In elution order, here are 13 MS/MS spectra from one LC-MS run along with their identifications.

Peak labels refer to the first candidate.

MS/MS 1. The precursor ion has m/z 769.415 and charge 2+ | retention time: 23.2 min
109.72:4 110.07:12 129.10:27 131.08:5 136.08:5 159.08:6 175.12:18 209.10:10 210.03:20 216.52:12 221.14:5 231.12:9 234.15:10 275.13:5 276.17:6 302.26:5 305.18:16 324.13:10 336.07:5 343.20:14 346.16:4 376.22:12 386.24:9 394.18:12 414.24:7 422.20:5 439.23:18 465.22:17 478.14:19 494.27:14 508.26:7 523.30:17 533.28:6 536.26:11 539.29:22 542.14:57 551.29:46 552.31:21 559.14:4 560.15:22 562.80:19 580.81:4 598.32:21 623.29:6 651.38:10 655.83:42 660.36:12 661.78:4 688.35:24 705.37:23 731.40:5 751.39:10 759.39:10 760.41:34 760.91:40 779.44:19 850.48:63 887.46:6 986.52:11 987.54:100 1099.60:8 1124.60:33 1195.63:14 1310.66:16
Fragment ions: y1+ +R (175.12) | y2+ +T (276.17) | y3+ +Y (439.23) | y5+ +VI (651.38) | y6+ +Q (779.44) | y7+ +A (850.48) | y8+ +H (987.54) | y8++ (494.27) | y9+ +H (1124.60) | y9++ (562.80) | y10+ +A (1195.63) | y10++ (598.32) | y11+ +D (1310.66) | y11++ (655.83) | y12++ +V (705.37) | b3+ +KVD (343.20) | b4+ +A (414.24) | b5+ +H (551.29) | b6+ +H (688.35) | b7+ +A (759.39) | b8+ +Q (887.46) | b9+ +V (986.52) | b10+ +I (1099.60) | y3-NH3+ (422.20) | b5-H2O+ (533.28) | a4+ (386.24) | a5+ (523.30) | a6+ (660.36) | a7+ (731.40) | precursor-H2O++ (760.41) | int(AH) (209.10) | int(HH) (275.13) | int(DAH) (324.13) | int(AHH) (346.16) | int(VIY) (376.22) | immonium H (110.07) | immonium Y (136.08) | precursor-H2O++ 13C (760.91)
ID: KVDAHHAQVIYTR, high

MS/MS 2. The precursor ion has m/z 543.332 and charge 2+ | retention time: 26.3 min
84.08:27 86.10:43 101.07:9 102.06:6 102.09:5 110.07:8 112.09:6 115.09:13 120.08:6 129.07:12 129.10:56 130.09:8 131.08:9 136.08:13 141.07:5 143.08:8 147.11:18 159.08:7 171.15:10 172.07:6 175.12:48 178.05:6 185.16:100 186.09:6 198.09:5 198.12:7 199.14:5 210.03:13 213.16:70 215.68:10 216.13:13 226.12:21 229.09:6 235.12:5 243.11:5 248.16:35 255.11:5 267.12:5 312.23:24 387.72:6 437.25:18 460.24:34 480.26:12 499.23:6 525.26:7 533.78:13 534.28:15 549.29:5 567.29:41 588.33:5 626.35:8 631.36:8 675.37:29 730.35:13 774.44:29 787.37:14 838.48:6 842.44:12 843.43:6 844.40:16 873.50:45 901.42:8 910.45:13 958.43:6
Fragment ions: y1+ +K (147.11) | y2+ +T (248.16) | y4+ +PD (460.24) | y5+ +K (588.33) | y6+ +S (675.37) | y7+ +V (774.44) | y7++ (387.72) | y8+ +V (873.50) | y8++ (437.25) | b2+ +VI (213.16) | b3+ +V (312.23) | y1-H2O+ (129.10) | y1-NH3+ (130.09) | a2+ (185.16) | int(VV-CO) (171.15) | int(SK-H2O) (198.12) | int(VV) (199.14) | int(SK) (216.13) | immonium K-NH3 (84.08) | immonium L/I (86.10)
ID: VIVVSKPDTK, high

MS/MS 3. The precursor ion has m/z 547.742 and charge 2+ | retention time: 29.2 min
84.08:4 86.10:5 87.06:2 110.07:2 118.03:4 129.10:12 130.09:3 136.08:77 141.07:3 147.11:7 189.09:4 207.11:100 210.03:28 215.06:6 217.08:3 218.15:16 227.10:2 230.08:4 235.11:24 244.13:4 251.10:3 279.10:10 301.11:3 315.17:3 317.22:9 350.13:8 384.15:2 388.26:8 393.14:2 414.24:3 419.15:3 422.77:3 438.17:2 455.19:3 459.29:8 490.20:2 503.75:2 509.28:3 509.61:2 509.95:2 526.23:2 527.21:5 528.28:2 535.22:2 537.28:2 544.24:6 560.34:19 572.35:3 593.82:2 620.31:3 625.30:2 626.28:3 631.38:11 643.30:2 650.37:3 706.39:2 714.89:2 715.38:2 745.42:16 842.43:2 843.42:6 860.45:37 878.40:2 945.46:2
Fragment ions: y5+ (620.31) | y7+ +EE (878.40) | b2+ +SE (217.08) | a2+ (189.09)
ID: SEEETSAWR, fairly high
Probably co-isolated: AYDNATAAVAK/2 at m/z 547.78, with y1+ (147.11) | y2+ (218.15) | b2+ (235.11) | y3+ (317.22) | b3+ (350.13) | y4+ (388.26) | y5+ (459.29) | b5+ (535.22) | y6+ (560.34) | y7+ (631.38) | y8+ (745.42) | y9+ (860.45)

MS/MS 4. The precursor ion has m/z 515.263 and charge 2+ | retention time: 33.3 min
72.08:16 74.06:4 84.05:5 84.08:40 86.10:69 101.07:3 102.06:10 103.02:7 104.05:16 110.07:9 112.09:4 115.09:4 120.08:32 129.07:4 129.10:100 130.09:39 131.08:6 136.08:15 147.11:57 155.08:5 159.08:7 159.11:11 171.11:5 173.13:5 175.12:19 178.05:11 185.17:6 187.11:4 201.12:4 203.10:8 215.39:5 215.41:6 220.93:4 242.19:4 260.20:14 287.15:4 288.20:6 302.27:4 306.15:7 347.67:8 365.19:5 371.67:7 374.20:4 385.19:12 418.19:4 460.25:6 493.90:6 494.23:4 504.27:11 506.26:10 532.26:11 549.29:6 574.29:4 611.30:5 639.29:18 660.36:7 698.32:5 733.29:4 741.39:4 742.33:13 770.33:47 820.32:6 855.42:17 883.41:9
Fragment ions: y1+ +K (147.11) | y2+ +I (260.20) | b5+ (639.29) | b6+ +M (770.33) | b7+ +I (883.41) | y1-H2O+ (129.10) | y1-NH3+ (130.09) | y2-H2O+ (242.19) | b2-NH3+ (287.15) | a6+ (742.33) | a7+ (855.42) | immonium K-NH3 (84.08) | immonium L/I (86.10) | immonium M (104.05) | immonium R-NH3 (112.09) | immonium F (120.08) | immonium Y (136.08)
ID: FRDGYMIK, fairly high

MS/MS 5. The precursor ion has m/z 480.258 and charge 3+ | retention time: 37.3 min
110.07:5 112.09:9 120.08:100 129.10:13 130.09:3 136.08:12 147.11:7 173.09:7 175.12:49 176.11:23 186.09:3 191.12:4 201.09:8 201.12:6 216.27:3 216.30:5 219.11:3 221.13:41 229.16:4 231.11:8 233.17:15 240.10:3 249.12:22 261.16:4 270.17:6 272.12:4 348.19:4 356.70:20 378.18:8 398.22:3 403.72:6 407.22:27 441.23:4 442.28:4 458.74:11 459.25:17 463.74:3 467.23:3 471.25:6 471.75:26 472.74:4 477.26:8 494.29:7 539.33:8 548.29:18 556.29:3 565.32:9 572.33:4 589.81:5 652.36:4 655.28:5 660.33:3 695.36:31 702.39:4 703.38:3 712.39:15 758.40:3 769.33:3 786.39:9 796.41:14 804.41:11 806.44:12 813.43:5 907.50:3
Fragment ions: y1+ +K (147.11) | y7+ (806.44) | y7++ (403.72) | y8+ +T (907.50) | y11++ +AEA (589.81) | b2+ +LF (261.16) | y1-H2O+ (129.10) | y1-NH3+ (130.09) | b11-H2O++ (556.29) | a2+ (233.17) | int(AEA) (272.12) | immonium F (120.08) | immonium Y (136.08)
ID: LFAEATPAKEAYK, fairly high

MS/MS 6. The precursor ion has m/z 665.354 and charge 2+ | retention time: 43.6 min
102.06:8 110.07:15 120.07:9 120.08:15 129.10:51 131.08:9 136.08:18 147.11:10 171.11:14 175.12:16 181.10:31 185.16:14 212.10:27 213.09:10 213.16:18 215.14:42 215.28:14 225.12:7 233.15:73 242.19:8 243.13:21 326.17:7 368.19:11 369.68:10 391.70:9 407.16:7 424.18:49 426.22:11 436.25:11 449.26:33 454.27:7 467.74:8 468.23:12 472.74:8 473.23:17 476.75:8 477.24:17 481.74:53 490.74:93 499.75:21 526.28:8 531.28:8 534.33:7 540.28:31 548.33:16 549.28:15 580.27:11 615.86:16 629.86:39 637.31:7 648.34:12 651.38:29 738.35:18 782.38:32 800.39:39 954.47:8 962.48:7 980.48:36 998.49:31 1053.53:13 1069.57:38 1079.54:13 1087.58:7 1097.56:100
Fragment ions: y1+ +T (120.07) | y2+ +I (233.15) | y10+ (1087.58) | b2+ +EL (243.13) | b7+ (800.39) | b9+ +PT (998.49) | b9++ (499.75) | b10+ +V (1097.56) | b10++ (549.28) | y10-H2O+ (1069.57) | b2-H2O+ (225.12) | b3-H2O+ (326.17) | b5-NH3+ (540.28) | b7-H2O+ (782.38) | b7-H2O++ (391.70) | b9-H2O+ (980.48) | b9-H2O++ (490.74) | b10-H2O+ (1079.54) | a1+ (102.06) | a2+ (215.14) | int(VI-CO) (185.16) | int(NP) (212.10) | int(VI) (213.16)
ID: ELTGRENPTVIT, fairly high

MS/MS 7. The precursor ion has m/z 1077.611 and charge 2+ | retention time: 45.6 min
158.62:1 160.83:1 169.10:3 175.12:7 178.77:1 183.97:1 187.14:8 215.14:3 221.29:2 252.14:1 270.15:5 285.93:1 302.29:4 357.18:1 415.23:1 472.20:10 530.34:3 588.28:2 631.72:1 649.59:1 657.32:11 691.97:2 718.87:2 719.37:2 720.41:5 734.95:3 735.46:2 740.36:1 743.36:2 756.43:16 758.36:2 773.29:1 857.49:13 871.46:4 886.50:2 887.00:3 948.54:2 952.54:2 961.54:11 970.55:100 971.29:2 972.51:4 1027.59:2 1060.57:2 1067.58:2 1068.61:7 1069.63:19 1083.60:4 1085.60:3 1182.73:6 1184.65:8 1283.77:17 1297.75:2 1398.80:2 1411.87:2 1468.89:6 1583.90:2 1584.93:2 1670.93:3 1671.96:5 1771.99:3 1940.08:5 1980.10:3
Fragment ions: y1+ +R (175.12) | y4+ +QVK (530.34) | y6+ +PE (756.43) | y7+ +T (857.49) | y9+ +VL (1069.63) | y10+ +I (1182.73) | y11+ +T (1283.77) | y12+ +K (1411.87) | y13+ +G (1468.89) | y13++ (734.95) | y14+ +D (1583.90) | y15+ +S (1670.93) | y16+ +T (1771.99) | y16++ (886.50) | y18+ +PA (1940.08) | y18++ (970.55) | b2+ +TI (215.14) | b8+ (743.36) | b9+ +K (871.46) | b10+ +T (972.51) | b11+ +I (1085.60) | b12+ +V (1184.65) | b13+ +L (1297.75) | b14+ +T (1398.80) | b19+ (1980.10) | y8-H2O+ (952.54) | y18-H2O++ (961.54) | b11-H2O+ (1067.58) | a2+ (187.14) | precursor-H2O++ (1068.61) | int(PA) (169.10) | int(PAT-H2O) (252.14) | int(PAT) (270.15) | int(EQV) (357.18) | int(PATSD) (472.20) | y16++ 13C (887.00)
ID: TIPATSDGKTIVLTPEQVKR, high

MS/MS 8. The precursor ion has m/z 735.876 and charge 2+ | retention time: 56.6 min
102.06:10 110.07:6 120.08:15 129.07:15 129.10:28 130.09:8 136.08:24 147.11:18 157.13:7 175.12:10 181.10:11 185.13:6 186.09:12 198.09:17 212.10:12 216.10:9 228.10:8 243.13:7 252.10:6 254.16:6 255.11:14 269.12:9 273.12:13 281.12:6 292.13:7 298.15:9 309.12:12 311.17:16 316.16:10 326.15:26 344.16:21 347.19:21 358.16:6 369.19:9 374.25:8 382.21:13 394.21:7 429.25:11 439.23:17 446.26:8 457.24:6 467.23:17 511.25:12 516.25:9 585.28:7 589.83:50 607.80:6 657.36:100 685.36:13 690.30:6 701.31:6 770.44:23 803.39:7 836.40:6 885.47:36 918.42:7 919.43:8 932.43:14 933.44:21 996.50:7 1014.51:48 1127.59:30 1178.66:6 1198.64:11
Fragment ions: y1+ +K (147.11) | y3+ +AE (347.19) | y4+ +V (446.26) | y6+ +PN (657.36) | y7+ +I (770.44) | y8+ +D (885.47) | y9+ +E (1014.51) | y10+ +L (1127.59) | y11+ +A (1198.64) | b2+ +GA (129.07) | b3+ +G (186.09) | b4+ +S (273.12) | b5+ +A (344.16) | b6+ +L (457.24) | b8+ +ED (701.31) | y1-H2O+ (129.10) | y1-NH3+ (130.09) | y9-H2O+ (996.50) | b4-H2O+ (255.11) | b5-H2O+ (326.15) | b6-H2O+ (439.23) | a5+ (316.16) | a6+ (429.25) | int(AL-CO) (157.13) | int(AL) (185.13) | int(AGS-H2O) (198.09) | int(PN) (212.10) | int(AGS) (216.10) | int(LE) (243.13) | int(PNV) (311.17) | int(LED) (358.16) | int(PNVA) (382.21) | int(PNVAE) (511.25) | immonium E (102.06)
ID: GAGSALEDIPNVAEK, high

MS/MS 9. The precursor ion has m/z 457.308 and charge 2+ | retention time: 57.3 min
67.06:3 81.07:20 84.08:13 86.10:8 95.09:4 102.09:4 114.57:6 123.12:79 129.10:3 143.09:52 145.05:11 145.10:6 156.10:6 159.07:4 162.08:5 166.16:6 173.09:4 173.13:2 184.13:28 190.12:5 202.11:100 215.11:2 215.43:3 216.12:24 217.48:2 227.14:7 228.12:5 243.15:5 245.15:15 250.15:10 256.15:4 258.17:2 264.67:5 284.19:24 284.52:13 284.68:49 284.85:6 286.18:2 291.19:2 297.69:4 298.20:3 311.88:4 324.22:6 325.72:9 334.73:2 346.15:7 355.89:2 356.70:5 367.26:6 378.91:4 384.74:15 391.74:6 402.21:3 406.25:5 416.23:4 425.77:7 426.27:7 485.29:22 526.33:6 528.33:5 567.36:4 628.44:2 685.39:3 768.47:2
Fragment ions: y6+ (628.44) | b2+ +TA (173.09) | y1-H2O+ (129.10) | a2+ (145.10) | immonium K-NH3 (84.08) | immonium L/I (86.10)
ID: TAIVVGIIK, fairly high

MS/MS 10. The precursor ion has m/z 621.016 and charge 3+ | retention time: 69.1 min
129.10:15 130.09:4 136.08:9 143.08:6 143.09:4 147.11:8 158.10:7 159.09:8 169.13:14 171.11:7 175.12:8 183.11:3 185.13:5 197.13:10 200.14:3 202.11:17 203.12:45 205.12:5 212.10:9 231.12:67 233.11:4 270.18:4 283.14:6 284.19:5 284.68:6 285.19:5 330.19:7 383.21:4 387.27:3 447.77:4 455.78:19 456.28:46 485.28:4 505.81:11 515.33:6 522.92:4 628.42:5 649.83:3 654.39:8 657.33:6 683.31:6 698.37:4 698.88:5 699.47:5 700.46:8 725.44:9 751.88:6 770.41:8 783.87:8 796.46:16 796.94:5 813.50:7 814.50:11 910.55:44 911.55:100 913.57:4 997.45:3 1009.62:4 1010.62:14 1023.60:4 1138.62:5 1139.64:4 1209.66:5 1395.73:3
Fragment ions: y1+ +K (147.11) | y6+ (654.39) | y7+ +A (725.44) | y8+ +A (796.46) | y11+ +GGI (1023.60) | y12+ +D (1138.62) | y13+ +A (1209.66) | y14+ +W (1395.73) | y14++ (698.37) | b2+ +LG (171.11) | b3+ +V (270.18) | b16++ (751.88) | y1-H2O+ (129.10) | y1-NH3+ (130.09) | immonium W (159.09) | y14++ 13C (698.88)
ID: LGVPVWADGGIAATGHIVK, fairly high
Probably co-isolated: MVVPNALQVIR/2 at m/z 620.37, with y1+ (175.12) | b2+ (231.12) | b3+ (330.19) | y3+ (387.27) | y4+ (515.33) | y7+ (813.50) | y8+ (910.55) | y9+ (1009.62)

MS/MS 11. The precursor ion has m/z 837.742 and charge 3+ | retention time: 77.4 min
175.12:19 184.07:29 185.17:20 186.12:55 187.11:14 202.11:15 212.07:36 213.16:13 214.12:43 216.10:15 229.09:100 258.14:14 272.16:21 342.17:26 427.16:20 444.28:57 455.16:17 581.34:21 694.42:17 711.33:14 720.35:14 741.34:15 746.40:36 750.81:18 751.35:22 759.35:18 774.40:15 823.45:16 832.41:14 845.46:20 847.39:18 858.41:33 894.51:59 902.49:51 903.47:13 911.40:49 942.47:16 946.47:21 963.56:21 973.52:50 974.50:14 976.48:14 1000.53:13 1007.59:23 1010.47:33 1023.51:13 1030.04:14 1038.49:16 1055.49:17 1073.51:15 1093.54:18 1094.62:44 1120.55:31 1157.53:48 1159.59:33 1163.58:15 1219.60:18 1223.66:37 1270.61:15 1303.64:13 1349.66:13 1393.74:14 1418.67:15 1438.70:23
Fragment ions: y7+ (751.35) | y8+ +C(cam) (911.40) | y9+ +V (1010.47) | y10+ +F (1157.53) | y11+ +I (1270.61) | y13+ +PA (1438.70) | b2+ +NV (214.12) | b7+ (759.35) | b8+ +V (858.41) | b10+ +SQ (1073.51) | y2-H2O+ (258.14) | y8-CH4SO+ (847.39) | y10-CH4SO+ (1093.54) | y13-NH3++ (711.33) | b7-H2O+ (741.34) | b10-H2O+ (1055.49) | a2+ (186.12)
ID: NVLDSTEVSQPAIFVC(cam)SM(ox)AAVEK, fairly high
Probably co-isolated: NNITGLVDYM(ox)KNPTTYDGLESIAEIHPSIK/4 at m/z 838.17, with b2+ (229.09) | b3+ (342.17) | y4+ (444.28) | y6+ (694.42) | y8+ (894.51) | y9+ (1007.59) | y10+ (1094.62) | y11+ (1223.66)

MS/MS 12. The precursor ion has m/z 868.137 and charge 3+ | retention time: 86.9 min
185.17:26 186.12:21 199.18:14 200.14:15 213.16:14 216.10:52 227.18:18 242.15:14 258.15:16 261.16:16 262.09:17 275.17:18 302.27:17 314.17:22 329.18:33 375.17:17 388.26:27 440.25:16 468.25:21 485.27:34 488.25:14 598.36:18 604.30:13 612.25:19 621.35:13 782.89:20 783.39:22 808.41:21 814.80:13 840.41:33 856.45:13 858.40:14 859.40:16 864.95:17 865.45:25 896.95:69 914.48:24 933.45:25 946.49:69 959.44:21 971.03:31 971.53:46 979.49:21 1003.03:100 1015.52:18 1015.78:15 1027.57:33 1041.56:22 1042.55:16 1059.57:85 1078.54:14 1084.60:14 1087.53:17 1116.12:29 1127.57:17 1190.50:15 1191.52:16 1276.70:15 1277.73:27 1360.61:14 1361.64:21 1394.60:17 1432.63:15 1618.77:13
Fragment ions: y2+ +QK (275.17) | y3+ +L (388.26) | y12++ (782.89) | y13++ +D (840.41) | y14++ +L (896.95) | y15++ +V (946.49) | y16++ +L (1003.03) | y17++ +I (1059.57) | y18++ +L (1116.12) | b5+ (485.27) | b6+ +I (598.36) | y2-NH3+ (258.15) | y13-CH4SO++ (808.41) | y14-CH4SO++ (864.95) | y15-CH4SO++ (914.48) | y16-CH4SO++ (971.03) | y17-CH4SO++ (1027.57) | b5-NH3+ (468.25) | b18-H2O++ (1041.56) | int(SQL) (329.18) | y12++ 13C (783.39) | y14-CH4SO++ 13C (865.45) | y16-CH4SO++ 13C (971.53)
ID: GVSQLILVLDEQYRPM(ox)LQDLQK, fairly high

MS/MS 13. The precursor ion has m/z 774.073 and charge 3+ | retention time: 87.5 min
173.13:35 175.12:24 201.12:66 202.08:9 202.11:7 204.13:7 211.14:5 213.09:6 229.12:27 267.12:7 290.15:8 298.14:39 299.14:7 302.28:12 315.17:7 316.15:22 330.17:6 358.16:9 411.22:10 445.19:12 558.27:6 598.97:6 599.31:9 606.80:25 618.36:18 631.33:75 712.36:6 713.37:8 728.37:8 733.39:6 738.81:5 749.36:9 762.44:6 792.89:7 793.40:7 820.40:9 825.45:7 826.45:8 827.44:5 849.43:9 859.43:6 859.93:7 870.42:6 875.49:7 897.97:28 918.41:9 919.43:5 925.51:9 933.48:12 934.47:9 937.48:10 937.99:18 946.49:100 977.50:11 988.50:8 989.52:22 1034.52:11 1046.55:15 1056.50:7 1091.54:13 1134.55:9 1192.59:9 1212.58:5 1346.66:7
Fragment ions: y1+ +R (175.12) | y2+ +D (290.15) | y12++ (728.37) | y13++ +E (792.89) | y15++ +PL (897.97) | y16++ +P (946.49) | y18++ +SL (1046.55) | b2+ +DL (229.12) | b3+ +S (316.15) | y16-H2O++ (937.48) | y16-NH3++ (937.99) | b3-H2O+ (298.14) | b4-H2O+ (411.22) | a2+ (201.12) | int(LP) (211.14) | int(LED) (358.16)
ID: DLSLPPLEEEAPEIVRLEDR, fairly high

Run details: The biological source of the sample is Ectocarpus siliculosus. Recorded for this sample: strain: Ec32; material: histones from isolated nuclei; extract: acid-extracted histones, SDS-PAGE gel band, protease digest. Digestion protease: trypsin. Setup: Q Exactive HF-X, HCD.